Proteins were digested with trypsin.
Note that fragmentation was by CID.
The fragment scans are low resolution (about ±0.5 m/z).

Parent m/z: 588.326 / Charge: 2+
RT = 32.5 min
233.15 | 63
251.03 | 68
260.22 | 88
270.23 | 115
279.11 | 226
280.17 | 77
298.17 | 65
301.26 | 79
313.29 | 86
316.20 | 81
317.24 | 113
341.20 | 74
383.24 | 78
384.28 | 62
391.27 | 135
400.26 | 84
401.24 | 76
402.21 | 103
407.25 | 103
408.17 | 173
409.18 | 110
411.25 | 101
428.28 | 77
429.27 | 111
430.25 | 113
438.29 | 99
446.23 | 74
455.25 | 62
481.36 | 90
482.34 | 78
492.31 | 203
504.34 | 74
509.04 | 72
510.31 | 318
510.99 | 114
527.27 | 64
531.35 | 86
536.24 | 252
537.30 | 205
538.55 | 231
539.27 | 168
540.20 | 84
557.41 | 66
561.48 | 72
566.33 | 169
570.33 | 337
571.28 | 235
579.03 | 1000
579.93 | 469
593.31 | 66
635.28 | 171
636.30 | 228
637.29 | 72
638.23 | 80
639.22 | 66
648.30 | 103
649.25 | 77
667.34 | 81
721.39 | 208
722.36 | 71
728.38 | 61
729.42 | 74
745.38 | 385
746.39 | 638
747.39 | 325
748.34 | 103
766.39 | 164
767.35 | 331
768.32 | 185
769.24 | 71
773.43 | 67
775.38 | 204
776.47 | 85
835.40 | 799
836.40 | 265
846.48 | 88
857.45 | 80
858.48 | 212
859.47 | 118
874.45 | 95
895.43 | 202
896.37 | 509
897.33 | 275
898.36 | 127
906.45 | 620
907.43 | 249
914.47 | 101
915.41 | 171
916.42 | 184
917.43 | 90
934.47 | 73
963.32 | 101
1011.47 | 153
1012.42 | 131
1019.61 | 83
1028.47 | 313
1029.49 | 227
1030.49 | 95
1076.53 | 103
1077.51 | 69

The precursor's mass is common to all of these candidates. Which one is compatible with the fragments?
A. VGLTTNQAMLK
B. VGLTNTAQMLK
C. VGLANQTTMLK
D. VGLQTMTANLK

C, peptide VGLANQTTMLK.

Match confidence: very strong, 99%
Peak annotations: parent-H2O++ (579.03), y(7) (835.40), y(8) (906.45), b(8)-H2O (767.35), y(9)++ (510.31), y(7) 13C (836.40), y(8) 13C (907.43), y(6) (721.39), y(4) (492.31), b(8)-H2O 13C (768.32), b(9) (916.42), b(6)-NH3 (566.33), b(10)-H2O (1011.47), y(3) (391.27), b(3) (270.23), y(10) (1076.53), b(5)-NH3 (438.29), b(9) 13C (917.43), y(2) (260.22), a(4) (313.29), y(9) (1019.61), b(7)-NH3 (667.34), b(4) (341.20), y(6) 13C (722.36), y(10) 13C (1077.51), y(5) (593.31), b(5) (455.25)